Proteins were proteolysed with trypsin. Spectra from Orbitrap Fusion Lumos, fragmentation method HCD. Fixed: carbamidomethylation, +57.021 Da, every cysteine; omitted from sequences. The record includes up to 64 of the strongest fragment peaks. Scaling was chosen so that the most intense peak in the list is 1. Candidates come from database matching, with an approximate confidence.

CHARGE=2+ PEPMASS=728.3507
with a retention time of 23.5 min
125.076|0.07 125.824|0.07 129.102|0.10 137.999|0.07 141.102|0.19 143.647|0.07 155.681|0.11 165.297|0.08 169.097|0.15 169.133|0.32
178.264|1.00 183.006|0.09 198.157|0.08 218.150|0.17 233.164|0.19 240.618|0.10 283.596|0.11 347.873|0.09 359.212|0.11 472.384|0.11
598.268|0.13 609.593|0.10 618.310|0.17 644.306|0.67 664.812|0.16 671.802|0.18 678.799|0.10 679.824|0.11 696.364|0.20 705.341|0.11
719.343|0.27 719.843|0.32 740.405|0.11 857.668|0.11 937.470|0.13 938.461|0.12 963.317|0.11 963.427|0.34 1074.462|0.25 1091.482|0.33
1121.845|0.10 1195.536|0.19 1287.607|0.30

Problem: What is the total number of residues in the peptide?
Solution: Residue count: 14.

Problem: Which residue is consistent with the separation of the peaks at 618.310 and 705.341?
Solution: The peaks are 87.031 apart, matching serine (S) with residue mass 87.032.

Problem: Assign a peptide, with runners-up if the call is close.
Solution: PAPVQEESPSSEAK
Confidence: confident

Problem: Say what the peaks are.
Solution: {"y1-H2O": 129.102, "a2": 141.102, "b2": 169.097, "y2": 218.150, "y6": 618.310, "y12++": 644.306, "y13++": 679.824, "y7": 705.341, "prec-H2O++": 719.343, "prec-NH3++": 719.843, "y9": 963.427, "y10-NH3": 1074.462, "y10": 1091.482, "y12": 1287.607}